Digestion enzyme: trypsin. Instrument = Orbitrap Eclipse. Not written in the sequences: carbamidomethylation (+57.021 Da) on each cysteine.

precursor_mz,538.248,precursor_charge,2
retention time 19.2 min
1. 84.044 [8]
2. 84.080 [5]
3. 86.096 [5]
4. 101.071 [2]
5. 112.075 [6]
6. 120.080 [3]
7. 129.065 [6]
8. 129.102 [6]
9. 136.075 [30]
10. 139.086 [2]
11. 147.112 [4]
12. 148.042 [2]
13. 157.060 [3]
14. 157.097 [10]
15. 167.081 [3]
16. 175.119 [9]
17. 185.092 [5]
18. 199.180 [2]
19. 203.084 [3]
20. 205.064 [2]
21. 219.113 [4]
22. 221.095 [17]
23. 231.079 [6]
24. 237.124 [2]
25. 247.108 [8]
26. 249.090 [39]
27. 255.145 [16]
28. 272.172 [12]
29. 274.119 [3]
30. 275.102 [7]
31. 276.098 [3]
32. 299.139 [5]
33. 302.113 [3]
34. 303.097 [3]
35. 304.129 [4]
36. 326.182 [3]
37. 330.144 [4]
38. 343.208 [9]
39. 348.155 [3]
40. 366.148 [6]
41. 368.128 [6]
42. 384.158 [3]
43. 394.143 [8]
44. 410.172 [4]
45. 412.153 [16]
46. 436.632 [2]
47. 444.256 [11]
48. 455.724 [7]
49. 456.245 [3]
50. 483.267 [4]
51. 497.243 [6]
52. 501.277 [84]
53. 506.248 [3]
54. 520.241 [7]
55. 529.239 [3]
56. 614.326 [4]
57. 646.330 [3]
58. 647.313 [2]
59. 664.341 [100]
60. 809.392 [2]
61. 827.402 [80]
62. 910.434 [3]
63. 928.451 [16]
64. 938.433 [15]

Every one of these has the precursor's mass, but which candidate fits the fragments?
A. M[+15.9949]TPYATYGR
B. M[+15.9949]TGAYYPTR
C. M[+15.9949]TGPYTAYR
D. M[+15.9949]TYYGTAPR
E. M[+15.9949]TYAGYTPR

D (M[+15.9949]TYYGTAPR). Matched ions (b and y): 4 for A, 4 for B, 4 for C, 10 for D and 7 for E.

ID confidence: 99%
Labelled peaks: y(1) (175.119), y(2) (272.172), y(3) (343.208), y(4) (444.256), y(5) (501.277), y(6) (664.341), y(7) (827.402), y(8) (928.451), b(2) (249.090), b(3) (412.153), y(2)-NH3 (255.145), y(3)-NH3 (326.182), y(5)-H2O (483.267), y(6)-H2O (646.330), y(6)-NH3 (647.313), y(7)-H2O (809.392), y(8)-H2O (910.434), y(8)-H2O^2 (455.724), b(2)-CH4SO (185.092), b(2)-H2O (231.079), b(3)-CH4SO (348.155), b(3)-H2O (394.143), a(2) (221.095), a(3) (384.158), prec-CH4SO^2 (506.248), prec-H2O^2 (529.239), imm Y (136.075)